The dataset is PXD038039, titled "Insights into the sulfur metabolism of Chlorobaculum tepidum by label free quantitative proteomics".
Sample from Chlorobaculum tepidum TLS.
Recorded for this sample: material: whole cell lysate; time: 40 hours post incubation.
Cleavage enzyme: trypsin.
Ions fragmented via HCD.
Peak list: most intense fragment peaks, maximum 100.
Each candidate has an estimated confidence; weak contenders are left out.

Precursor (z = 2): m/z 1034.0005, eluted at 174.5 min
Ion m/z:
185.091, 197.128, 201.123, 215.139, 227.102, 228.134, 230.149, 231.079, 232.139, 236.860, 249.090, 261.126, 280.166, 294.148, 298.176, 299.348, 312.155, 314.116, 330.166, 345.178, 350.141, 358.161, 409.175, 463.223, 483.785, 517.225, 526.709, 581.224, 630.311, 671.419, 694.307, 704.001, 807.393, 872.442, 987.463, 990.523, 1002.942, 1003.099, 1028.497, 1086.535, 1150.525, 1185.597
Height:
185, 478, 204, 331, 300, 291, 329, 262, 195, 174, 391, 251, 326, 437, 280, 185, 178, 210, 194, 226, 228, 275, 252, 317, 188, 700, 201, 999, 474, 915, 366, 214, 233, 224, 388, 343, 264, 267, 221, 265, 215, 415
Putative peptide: ITTM(ox)LNQVVDEILGDDM(ox)K (prob. 90%)
PTMs: oxidation on M4 and oxidation on M17 | Precursor error: -2.3 ppm | Bonds covered: 8 of 17 | Protein match: Thioredoxin reductase (trxB, Q8KE48) | Neutral mass: 2065.986 Da | Order not shown by the fragments: I1-T2, T3-M4, L5-V8, V9-E11, G14-D15, M17-K18
What each peak is:
197.128: b2-H2O
215.139: b2
230.149: y2-CH4SO
294.148: y2
298.176: b3-H2O
345.178: y3-CH4SO
358.161: int DEI
409.175: y3
463.223: b4
517.225: y9-H2O^2+
581.224: y5
630.311: y6-CH4SO
694.307: y6
807.393: y7
872.442: y8-CH4SO
987.463: y9-CH4SO
1086.535: y10-CH4SO
1150.525: y10
1185.597: y11-CH4SO